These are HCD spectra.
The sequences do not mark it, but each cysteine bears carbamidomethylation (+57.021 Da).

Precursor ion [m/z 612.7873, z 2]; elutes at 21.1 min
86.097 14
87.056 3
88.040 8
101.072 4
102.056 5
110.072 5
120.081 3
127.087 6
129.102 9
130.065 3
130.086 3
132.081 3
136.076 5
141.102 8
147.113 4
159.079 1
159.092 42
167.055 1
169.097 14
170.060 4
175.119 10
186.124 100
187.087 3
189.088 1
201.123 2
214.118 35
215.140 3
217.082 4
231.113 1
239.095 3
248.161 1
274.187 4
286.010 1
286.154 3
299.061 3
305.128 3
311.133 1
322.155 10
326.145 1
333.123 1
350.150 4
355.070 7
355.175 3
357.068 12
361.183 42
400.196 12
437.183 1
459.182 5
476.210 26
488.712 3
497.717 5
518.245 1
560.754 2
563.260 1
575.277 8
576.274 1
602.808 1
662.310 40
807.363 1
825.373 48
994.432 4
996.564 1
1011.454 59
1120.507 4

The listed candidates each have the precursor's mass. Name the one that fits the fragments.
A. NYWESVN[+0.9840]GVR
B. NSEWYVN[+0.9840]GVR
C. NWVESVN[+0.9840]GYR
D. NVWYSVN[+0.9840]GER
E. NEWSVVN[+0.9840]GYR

It's D: NVWYSVN[+0.9840]GER. For the b and y ions, the match counts are 2 for A, 2 for B, 3 for C, 10 for D and 1 for E.

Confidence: 99%
Peak assignments: 175.119: y1+, 361.183: y3+, 476.210: y4+, 575.277: y5+, 662.310: y6+, 825.373: y7+, 1011.454: y8+, 214.118: b2+, 400.196: b3+, 563.260: b4+, 286.154: y2-H2O+, 459.182: y4-NH3+, 807.363: y7-H2O+, 994.432: y8-NH3+, 497.717: y8-NH3++, 87.056: a1+, 186.124: a2+, 322.155: internal WY-CO, 350.150: internal WY, 437.183: internal WYS, 102.056: immonium E, 136.076: immonium Y, 159.092: immonium W